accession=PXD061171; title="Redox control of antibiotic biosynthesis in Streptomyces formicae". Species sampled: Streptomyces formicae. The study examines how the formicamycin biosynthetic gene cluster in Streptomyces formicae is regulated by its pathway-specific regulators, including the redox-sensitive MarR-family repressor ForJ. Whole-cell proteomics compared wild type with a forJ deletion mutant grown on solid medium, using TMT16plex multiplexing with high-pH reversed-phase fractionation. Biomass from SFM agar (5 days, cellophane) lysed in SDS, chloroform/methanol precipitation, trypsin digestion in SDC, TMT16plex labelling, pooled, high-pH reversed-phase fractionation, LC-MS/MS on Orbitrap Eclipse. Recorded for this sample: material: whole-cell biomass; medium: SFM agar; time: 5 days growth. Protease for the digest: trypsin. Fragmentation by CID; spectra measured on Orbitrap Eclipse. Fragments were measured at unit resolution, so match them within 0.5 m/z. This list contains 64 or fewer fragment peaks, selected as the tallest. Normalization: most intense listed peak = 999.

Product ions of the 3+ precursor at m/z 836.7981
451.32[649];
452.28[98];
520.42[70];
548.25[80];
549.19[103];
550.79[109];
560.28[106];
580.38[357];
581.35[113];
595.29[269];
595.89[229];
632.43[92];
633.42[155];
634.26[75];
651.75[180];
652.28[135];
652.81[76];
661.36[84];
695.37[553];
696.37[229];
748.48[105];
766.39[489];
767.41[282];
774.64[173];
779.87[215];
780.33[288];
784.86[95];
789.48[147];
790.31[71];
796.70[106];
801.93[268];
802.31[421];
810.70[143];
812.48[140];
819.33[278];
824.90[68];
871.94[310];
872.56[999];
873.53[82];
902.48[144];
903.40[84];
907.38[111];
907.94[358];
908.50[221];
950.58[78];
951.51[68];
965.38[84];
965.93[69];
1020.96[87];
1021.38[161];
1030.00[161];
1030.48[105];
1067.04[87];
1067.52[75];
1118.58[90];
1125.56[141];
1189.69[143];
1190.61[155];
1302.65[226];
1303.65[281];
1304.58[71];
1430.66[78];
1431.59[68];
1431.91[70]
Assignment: [TMTpro]-GGEIQLTDALQQLAADEK[TMTpro] [0.99]
Modifications: a TMTpro tag on the N-terminus and a TMTpro tag on K18
Chemical formula: C96[13C]14H184N24[15N]4O37
Bond coverage: 13 of 17
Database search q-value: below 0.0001
Protein: UTP--glucose-1-phosphate uridylyltransferase (KY5_3383c, A0A291Q9L7)
Protein positions: 234-251
Taxon: Streptomyces formicae
Measured neutral mass: 2507.372 Da
Residues the ladder does not order: G1-E3, T7-D8, L13-A14
Interpreted peaks: 451.32 is y1, 452.28 is y1 iso1, 520.42 is a3, 548.25 is b3, 580.38 is y2, 581.35 is y2 iso1, 595.29 is b9²⁺, 633.42 is a4, 661.36 is b4, 695.37 is y3, 696.37 is y3 iso1, 766.39 is y4, 767.41 is y4 iso1, 779.87 is b12²⁺, 789.48 is b5, 790.31 is b5 iso1, 871.94 is b14²⁺, 902.48 is b6, 903.40 is b6 iso1, 907.94 is b15²⁺, 950.58 is y6, 1030.00 is b17²⁺, 1118.58 is b8, 1189.69 is b9, 1302.65 is b10, 1430.66 is b11, 1431.59 is b11 iso1